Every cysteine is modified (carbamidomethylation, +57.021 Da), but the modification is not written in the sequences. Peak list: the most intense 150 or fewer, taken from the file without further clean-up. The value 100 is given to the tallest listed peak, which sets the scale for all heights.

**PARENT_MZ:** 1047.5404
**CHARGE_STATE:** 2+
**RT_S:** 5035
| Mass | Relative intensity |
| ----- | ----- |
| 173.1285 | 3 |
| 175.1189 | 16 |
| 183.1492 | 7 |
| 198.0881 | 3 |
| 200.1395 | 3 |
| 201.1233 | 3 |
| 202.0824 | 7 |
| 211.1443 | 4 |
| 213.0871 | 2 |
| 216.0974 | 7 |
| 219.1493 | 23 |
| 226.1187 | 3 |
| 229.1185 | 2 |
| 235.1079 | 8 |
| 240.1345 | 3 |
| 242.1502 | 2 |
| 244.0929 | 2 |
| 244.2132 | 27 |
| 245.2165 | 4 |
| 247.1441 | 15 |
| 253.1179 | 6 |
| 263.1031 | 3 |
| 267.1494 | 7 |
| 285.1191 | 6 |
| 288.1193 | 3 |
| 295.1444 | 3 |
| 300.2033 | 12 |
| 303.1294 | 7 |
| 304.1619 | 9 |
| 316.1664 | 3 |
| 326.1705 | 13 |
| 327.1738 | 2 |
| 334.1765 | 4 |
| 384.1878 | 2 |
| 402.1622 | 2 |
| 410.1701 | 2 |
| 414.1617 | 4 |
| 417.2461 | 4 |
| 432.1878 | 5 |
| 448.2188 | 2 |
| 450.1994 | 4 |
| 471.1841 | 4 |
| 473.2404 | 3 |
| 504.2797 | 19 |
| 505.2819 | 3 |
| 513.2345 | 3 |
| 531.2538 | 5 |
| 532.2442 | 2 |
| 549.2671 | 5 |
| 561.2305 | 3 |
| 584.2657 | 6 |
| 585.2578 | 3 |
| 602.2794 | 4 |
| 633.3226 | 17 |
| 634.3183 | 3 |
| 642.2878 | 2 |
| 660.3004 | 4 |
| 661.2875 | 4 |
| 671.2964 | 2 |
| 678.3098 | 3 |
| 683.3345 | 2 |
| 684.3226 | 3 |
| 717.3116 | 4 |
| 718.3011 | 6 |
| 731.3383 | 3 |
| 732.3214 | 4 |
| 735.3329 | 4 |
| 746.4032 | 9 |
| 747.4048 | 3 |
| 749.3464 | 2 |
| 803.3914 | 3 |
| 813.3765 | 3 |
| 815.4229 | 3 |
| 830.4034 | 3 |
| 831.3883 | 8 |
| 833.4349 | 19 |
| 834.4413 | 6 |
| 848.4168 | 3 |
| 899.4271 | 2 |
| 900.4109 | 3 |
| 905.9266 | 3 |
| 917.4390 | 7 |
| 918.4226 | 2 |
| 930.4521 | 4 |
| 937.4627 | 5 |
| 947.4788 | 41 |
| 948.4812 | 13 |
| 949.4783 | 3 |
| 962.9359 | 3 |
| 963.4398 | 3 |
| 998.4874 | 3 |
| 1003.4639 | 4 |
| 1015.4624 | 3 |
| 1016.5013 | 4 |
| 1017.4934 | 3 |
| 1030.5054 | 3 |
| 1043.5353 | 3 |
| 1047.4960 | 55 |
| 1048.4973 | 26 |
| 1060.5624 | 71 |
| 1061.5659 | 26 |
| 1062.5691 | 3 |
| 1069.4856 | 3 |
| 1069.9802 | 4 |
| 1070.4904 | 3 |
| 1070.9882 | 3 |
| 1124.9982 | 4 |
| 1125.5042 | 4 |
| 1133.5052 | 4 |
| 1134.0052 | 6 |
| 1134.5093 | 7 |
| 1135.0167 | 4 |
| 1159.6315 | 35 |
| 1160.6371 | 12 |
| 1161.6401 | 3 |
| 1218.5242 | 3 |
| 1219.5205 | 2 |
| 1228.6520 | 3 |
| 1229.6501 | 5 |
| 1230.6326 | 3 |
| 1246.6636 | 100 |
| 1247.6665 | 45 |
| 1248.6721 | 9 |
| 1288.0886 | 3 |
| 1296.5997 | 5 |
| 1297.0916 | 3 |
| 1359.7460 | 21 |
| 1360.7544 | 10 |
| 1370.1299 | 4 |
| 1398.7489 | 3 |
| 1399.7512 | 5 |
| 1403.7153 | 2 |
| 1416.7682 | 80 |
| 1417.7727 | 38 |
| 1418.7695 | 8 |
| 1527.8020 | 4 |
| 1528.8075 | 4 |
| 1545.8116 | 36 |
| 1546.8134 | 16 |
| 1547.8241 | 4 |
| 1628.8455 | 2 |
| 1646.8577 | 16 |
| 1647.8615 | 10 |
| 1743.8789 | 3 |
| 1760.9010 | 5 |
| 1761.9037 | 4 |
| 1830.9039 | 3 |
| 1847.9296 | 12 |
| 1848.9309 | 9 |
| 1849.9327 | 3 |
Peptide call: VFSNTEGLSVLNSIESIER
Confidence in the match: almost certain, 99%
Precursor mass error: +1.0 ppm
Intensity explained: 72%
Backbone bonds with an ion: 17 of 18
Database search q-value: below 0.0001
Protein's organism: Entamoeba histolytica
Observed mass: 2093.066 Da
Order taken from the database: V1-F2
Assignments:
m/z 1246.6636: y11
m/z 1416.7682: y13
m/z 1060.5624: y9
m/z 1247.6665: y11 13C
m/z 947.4788: y8
m/z 1417.7727: y13 13C
m/z 1545.8116: y14
m/z 1159.6315: y10
m/z 1061.5659: y9 13C
m/z 219.1493: a2
m/z 1359.7460: y12
m/z 833.4349: y7
m/z 504.2797: y4
m/z 633.3226: y5
m/z 175.1189: y1
m/z 1546.8134: y14 13C
m/z 1646.8577: y15
m/z 247.1441: b2
m/z 948.4812: y8 13C
m/z 1847.9296: y17
m/z 1160.6371: y10 13C
m/z 1360.7544: y12 13C
m/z 1647.8615: y15 13C
m/z 1848.9309: y17 13C
m/z 304.1619: y2
m/z 746.4032: y6
m/z 1248.6721: y11 13C2
m/z 831.3883: b8-NH3
m/z 235.1079: int. FS
m/z 1418.7695: y13 13C2
m/z 202.0824: int. SN
m/z 216.0974: int. NT
m/z 303.1294: int. SNT
m/z 917.4390: b9-H2O
m/z 285.1191: int. SNT-H2O
m/z 718.3011: b7-NH3
m/z 834.4413: y7 13C
m/z 1399.7512: y13-NH3
m/z 531.2538: b5-H2O
m/z 549.2671: b5
m/z 1760.9010: y16
m/z 1547.8241: y14 13C2
m/z 660.3004: b6-H2O
m/z 1527.8020: y14-H2O
m/z 334.1765: b3
m/z 417.2461: y3
m/z 1528.8075: y14-H2O 13C
m/z 450.1994: int. FSNT
m/z 661.2875: b6-NH3
m/z 1761.9037: y16 13C
m/z 735.3329: b7
m/z 1016.5013: b10-H2O
m/z 930.4521: y8-NH3
m/z 288.1193: int. TEG
m/z 1043.5353: y9-NH3
m/z 1228.6520: y11-H2O
m/z 1830.9039: y17-NH3
m/z 815.4229: y7-H2O
m/z 316.1664: b3-H2O
m/z 830.4034: b8-H2O
m/z 848.4168: b8
m/z 1161.6401: y10 13C2
m/z 1398.7489: y13-H2O
m/z 1743.8789: y16-NH3
m/z 678.3098: b6
m/z 201.1233: int. LS
m/z 1849.9327: y17 13C2
m/z 173.1285: int. LS-CO
m/z 198.0881: int. NT-H2O
m/z 505.2819: y4 13C
m/z 747.4048: y6 13C
m/z 949.4783: y8 13C2
m/z 1062.5691: y9 13C2
m/z 918.4226: b9-NH3
m/z 448.2188: b4
m/z 402.1622: int. NTEG
m/z 1628.8455: y15-H2O
m/z 532.2442: b5-NH3

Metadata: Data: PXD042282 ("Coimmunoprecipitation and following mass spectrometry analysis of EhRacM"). The sample analysed here came from Entamoeba histolytica HM-1:IMSS. Proteolytic enzyme: trypsin. The instrument was Orbitrap Fusion Lumos.